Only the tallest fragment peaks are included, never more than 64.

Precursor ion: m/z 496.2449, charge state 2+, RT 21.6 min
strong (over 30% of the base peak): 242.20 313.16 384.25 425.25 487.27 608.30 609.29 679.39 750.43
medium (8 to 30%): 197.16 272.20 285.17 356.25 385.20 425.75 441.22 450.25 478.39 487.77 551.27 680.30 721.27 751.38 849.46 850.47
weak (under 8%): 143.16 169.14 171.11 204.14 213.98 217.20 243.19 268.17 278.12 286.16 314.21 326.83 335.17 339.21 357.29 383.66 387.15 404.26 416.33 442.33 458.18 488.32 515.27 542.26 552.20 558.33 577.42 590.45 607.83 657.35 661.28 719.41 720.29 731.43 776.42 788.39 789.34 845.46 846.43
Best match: AAVAAGTDMGK [0.99]
Modifications: none
Monoisotopic mass: 990.4804 Da
Mass error: -5.2 ppm
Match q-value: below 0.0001
Protein: Adenylate kinase active site lid domain-containing protein (AB1Y20_012175, A0AB34IQF8)
Organism: Prymnesium parvum
Precursor neutral mass: 990.475 Da
Peak annotations: 143.16: b2, 204.14: y2, 242.20: b3, 285.17: a4, 313.16: b4, 335.17: y3, 356.25: a5, 384.25: b5, 385.20: b5 13C, 425.25: y9(2+), 441.22: b6, 442.33: b6 13C, 450.25: y4, 487.27: precursor-18(2+), 542.26: b7, 551.27: y5, 552.20: y5 13C, 608.30: y6, 609.29: y6 13C, 657.35: b8, 661.28: y7-18, 679.39: y7, 680.30: y7 13C, 750.43: y8, 751.38: y8 13C, 788.39: b9, 789.34: b9 13C, 845.46: b10, 846.43: b10 13C, 849.46: y9, 850.47: y9 13C

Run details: The material is from Prymnesium parvum. Conditions of this sample: strain: 12B1; material: lyophilized cell pellet; extract: tryptic peptides (urea/SDS lysate). Protein digestion was performed with trypsin. Instrument: Orbitrap Fusion (fragmentation by CID). Fragment m/z values are accurate only to about 0.5.